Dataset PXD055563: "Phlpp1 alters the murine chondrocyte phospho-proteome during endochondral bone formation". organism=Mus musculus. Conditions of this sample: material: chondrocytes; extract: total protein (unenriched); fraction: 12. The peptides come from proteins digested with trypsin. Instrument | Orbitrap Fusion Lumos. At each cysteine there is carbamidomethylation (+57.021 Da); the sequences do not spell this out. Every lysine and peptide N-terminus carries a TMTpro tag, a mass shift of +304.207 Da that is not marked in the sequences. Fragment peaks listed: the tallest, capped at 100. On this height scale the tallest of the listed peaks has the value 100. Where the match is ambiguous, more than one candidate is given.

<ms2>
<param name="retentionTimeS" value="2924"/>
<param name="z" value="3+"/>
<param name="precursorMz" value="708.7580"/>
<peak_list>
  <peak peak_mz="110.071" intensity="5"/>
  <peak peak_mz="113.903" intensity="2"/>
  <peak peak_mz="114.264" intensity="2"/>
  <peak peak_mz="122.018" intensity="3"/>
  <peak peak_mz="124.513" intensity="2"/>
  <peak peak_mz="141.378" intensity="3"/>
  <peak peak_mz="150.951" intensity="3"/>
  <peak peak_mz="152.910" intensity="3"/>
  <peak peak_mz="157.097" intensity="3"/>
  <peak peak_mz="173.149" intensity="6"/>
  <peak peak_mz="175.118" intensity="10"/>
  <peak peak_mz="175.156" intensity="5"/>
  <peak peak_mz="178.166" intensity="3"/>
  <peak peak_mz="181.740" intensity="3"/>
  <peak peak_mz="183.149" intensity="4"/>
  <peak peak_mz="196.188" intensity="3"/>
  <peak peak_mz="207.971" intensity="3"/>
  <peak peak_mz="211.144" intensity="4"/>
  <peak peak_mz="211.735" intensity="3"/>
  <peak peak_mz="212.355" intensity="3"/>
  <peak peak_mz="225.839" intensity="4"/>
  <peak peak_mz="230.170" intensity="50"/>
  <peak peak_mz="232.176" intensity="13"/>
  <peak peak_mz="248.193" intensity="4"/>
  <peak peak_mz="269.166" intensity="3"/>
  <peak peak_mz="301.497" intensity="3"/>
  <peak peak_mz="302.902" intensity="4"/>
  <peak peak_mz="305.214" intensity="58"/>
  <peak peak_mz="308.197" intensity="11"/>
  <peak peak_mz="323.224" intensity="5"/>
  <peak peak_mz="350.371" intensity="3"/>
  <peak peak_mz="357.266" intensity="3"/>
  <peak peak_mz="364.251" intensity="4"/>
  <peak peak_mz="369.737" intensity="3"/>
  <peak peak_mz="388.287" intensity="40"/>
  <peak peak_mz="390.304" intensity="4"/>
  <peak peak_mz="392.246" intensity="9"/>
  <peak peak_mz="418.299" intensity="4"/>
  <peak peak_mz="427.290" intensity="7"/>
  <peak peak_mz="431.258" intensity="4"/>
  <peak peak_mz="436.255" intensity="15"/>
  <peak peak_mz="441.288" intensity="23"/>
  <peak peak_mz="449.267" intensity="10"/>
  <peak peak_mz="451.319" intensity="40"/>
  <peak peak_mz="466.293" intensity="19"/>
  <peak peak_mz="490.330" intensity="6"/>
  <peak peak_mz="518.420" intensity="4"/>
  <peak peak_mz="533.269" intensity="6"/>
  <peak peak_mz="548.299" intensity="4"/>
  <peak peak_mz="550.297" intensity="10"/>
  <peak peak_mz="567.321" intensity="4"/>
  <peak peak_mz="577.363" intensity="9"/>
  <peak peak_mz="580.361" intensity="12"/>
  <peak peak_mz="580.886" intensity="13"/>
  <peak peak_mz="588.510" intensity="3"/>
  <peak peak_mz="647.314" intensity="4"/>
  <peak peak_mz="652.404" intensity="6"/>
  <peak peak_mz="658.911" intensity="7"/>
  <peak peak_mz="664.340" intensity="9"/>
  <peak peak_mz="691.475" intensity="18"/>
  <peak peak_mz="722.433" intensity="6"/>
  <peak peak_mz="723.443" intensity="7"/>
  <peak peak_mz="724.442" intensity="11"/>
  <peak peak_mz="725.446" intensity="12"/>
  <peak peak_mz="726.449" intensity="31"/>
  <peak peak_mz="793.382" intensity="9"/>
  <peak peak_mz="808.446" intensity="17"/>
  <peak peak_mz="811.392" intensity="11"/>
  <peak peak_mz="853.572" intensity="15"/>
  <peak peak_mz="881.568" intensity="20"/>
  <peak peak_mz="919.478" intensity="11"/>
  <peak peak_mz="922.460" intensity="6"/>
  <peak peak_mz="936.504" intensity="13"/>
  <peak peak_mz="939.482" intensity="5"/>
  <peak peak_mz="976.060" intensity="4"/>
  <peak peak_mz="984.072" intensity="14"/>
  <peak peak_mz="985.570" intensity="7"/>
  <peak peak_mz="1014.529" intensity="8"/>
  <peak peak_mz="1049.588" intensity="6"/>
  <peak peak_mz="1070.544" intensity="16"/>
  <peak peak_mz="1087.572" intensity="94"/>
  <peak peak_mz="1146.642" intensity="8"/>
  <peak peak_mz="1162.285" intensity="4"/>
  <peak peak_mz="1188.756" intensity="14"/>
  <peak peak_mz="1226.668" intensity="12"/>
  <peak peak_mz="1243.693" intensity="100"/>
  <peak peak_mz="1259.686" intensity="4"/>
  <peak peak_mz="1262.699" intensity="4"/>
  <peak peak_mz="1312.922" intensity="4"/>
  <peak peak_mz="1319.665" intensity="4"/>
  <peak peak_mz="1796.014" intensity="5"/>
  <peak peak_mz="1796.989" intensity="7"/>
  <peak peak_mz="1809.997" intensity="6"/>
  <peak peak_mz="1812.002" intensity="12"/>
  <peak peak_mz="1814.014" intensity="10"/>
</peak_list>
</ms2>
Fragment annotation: 305.214 [tag ion], 308.197 [internal PPL], 364.251 [a1], 392.246 [b1], 431.258 [b2-H2O], 436.255 [internal PPLQ], 441.288 [b3^2], 449.267 [b2], 451.319 [y1], 550.297 [internal PPLQN], 580.361 [y2], 658.911 [b7^2], 664.340 [internal PPLQNN], 808.446 [y4], 853.572 [a3], 881.568 [b3], 919.478 [y5-NH3], 936.504 [y5], 1049.588 [y6], 1146.642 [y7], 1188.756 [b6], 1226.668 [y8-NH3], 1243.693 [y8]
Interpretation: SGKPPLQNNEK (99%)
Modifications: only the fixed ones
Formula: C75[13C]21H161N19[15N]6O27
Calculated mass: 2123.2520 Da
Share of listed intensity explained: 41%
Species: Mus musculus